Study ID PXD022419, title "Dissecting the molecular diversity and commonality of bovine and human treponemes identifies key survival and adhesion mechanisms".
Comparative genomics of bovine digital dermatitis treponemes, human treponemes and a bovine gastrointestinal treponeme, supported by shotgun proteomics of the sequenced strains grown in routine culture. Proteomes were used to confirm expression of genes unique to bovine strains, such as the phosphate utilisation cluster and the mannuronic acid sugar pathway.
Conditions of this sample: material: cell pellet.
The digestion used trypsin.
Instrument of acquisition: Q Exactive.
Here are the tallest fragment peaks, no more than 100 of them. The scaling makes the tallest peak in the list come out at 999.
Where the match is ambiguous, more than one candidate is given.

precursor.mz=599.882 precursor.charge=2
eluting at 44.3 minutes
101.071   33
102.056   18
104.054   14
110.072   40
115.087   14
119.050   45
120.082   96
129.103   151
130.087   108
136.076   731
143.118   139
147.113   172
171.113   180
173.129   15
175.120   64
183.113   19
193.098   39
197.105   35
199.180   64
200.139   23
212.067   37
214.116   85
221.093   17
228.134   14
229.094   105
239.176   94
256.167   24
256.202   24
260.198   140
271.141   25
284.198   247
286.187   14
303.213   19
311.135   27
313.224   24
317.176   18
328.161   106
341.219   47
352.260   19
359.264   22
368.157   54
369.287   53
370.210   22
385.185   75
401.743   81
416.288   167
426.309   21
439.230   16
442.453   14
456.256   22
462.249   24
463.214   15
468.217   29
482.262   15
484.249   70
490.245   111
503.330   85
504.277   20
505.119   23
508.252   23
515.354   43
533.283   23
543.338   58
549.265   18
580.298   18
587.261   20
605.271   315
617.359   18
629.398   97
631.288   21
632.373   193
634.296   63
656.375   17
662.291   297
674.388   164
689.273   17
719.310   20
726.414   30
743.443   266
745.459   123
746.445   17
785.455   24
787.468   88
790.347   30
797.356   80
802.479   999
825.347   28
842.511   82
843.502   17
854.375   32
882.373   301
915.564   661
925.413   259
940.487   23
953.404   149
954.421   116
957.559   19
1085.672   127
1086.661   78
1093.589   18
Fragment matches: 102.056: imm E, 129.103: y_1-H2O, 130.087: y_1-NH3, 143.118: a_2, 147.113: y_1, 171.113: b_2, 256.202: a_3, 284.198: b_3, 286.187: y_2-NH3, 303.213: y_2, 341.219: GIIG internal, 401.743: y_7^2, 503.330: y_4, 543.338: y_10^2, 632.373: y_5, 745.459: y_6, 785.455: y_7-NH3, 802.479: y_7, 915.564: y_8, 1085.672: y_10
Leading candidate: IGIIGLETVRK (confidence 0.99)
Modifications: none; Share of listed intensity explained: 38%; Bond coverage: 9 of 10; Protein: Putative 5'-nucleotidase (TPHV1_50079, A0A0B7GVV9)
Probable second peptide in the scan: GRFEDGYGAVNNVGVIK (3+), giving 260.198: y_2, 359.264: y_3, 416.288: y_4, 490.245: b_4, 515.354: y_5, 605.271: b_5, 629.398: y_6, 662.291: b_6, 743.443: y_7, 842.511: y_8, 882.373: b_8